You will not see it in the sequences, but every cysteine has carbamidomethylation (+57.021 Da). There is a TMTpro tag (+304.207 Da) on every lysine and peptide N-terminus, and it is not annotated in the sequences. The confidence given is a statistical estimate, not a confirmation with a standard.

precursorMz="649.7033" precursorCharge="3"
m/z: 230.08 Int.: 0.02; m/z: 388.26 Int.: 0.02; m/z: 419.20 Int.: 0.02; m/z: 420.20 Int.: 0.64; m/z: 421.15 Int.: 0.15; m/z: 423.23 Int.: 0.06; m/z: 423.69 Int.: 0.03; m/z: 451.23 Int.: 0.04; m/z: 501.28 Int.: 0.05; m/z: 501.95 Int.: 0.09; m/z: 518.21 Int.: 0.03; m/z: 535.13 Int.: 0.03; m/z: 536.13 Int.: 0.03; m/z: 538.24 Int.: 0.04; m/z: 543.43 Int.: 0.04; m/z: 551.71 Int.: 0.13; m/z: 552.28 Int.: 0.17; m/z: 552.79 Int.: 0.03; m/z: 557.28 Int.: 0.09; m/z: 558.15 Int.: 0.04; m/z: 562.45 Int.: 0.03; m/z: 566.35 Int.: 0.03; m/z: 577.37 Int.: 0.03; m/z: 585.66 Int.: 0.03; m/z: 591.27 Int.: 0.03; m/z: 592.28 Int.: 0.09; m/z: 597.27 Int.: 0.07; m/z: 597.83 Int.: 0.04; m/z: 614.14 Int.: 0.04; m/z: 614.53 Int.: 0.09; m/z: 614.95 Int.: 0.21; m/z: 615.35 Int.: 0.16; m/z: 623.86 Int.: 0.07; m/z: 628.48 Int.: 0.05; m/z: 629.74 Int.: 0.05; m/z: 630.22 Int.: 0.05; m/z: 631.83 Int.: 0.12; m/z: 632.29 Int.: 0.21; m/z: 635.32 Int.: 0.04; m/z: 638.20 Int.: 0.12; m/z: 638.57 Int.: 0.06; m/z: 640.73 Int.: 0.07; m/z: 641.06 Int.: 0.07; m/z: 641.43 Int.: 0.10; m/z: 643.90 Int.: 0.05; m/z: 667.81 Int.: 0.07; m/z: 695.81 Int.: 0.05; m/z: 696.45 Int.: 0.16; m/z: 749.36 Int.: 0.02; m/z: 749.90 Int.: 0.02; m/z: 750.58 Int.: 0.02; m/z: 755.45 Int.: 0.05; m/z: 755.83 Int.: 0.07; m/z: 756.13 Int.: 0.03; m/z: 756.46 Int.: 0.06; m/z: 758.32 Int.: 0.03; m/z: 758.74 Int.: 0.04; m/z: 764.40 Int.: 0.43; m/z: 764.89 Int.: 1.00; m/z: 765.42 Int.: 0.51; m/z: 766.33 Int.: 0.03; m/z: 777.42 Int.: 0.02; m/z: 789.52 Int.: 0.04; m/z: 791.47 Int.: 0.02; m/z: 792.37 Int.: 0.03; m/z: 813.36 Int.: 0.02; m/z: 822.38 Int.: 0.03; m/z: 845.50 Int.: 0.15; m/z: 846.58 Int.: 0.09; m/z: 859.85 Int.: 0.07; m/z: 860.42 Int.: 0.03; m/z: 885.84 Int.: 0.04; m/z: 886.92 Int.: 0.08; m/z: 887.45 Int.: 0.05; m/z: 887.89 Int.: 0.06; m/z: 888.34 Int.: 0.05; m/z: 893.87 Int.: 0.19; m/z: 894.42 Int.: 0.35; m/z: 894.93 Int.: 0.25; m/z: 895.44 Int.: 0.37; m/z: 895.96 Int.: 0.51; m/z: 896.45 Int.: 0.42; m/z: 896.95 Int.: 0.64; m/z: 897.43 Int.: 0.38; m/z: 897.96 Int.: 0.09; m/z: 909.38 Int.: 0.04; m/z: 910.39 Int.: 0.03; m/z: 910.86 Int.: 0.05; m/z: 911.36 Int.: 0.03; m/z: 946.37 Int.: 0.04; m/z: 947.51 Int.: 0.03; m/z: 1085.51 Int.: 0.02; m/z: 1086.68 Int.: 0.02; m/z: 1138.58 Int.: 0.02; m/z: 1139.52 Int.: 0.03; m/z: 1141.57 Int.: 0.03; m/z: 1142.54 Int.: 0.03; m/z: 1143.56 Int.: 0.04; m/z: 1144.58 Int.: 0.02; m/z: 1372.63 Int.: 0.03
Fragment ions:
451.23 → y1
538.24 → y2
845.50 → y5
423.23 → y5 2+
501.28 → y6 2+
764.89 → y10 2+
420.20 → b1
557.28 → b2
946.37 → b5
552.28 → b6 2+
421.15 → b1 13C
558.15 → b2 13C
846.58 → y5 13C
Peptide candidates:
1) DHPYERPPLSK (0.95)
PTMs: only the fixed ones
Elemental formula: C76[13C]14H141N19[15N]4O24
Calculated monoisotopic mass: 1946.0871 Da
Mass error: +0.5 ppm
Explained intensity: 24%
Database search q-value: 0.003
Precursor neutral mass: 1946.088 Da
Order not fixed by the main ion series: P3-E5, P7-L9

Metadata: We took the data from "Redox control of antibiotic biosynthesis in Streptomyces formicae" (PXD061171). The sample is from Streptomyces formicae. The sample: material: whole-cell biomass; medium: SFM agar; time: 5 days growth. Protease used: trypsin. The instrument in this experiment was Orbitrap Eclipse; ions were fragmented by CID. The fragment scans are low resolution (about ±0.5 m/z).